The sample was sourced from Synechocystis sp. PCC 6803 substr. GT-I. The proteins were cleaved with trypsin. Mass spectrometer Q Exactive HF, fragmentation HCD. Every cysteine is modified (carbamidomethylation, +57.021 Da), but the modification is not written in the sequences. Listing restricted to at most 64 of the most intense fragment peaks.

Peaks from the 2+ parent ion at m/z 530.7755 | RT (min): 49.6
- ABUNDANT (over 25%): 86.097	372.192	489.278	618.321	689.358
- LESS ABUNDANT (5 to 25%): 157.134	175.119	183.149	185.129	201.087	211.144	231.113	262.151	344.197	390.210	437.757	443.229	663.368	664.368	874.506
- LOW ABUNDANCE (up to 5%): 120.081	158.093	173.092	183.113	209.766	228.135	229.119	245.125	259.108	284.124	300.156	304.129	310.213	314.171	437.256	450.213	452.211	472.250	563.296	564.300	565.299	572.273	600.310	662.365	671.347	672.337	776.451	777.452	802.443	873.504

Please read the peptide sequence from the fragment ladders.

Precursor (2+) at m/z 530.7755: neutral mass 1059.536 Da.

y ions in order from the C-terminus, measured from water plus a proton (19.018):
y1 175.119: +156.101 = R
y2 262.151: +87.032 = S
y3 390.210: +128.059 = Q
y4 489.278: +99.068 = V
y5 618.321: +129.043 = E
y6 689.358: +71.037 = A
y7 802.443: +113.085 = L/I
From the end of the y ladder to the whole peptide (MH+): 258.10 = tentatively E + E

b ladder, starting at 1.007 for a proton, read from the N-terminus:
b2 259.108: +258.101 = tentatively E + E
b3 372.192: +113.084 = L/I
b4 443.229: +71.037 = A
b5 572.273: +129.044 = E
b6 671.347: +99.074 = V
From the last b ion to the whole peptide (MH+, less water): 371.19 = a gap of unknown composition

From these steps alone: [258.101 Da]LAEVQSR. I and L are not distinguished.

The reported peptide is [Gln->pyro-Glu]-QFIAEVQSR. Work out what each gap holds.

[Gln->pyro-Glu]-QF weighs 258.100, for the gap of 258.101.
The whole peptide comes to 1059.535 Da, against 1059.536 measured.

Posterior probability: 99%
Fragment ions:
y1 175.12
y2 262.15
y3 390.21
y4 489.28
y5 618.32
y6 689.36
y7 802.44
b2 259.11
b3 372.19
b4 443.23
b5 572.27
b6 671.35
y1-NH3 158.09
y2-NH3 245.13
y4-NH3 472.25
y5-H2O 600.31
y6-NH3 672.34
a2 231.11
a3 344.20
int(IA-CO) 157.13
int(AE-CO) 173.09
int(IA) 185.13
int(AE) 201.09
int(VQ) 228.14
int(EV) 229.12
int(AEV) 300.16
int(IAE) 314.17
Imm-L/I 86.10
Imm-F 120.08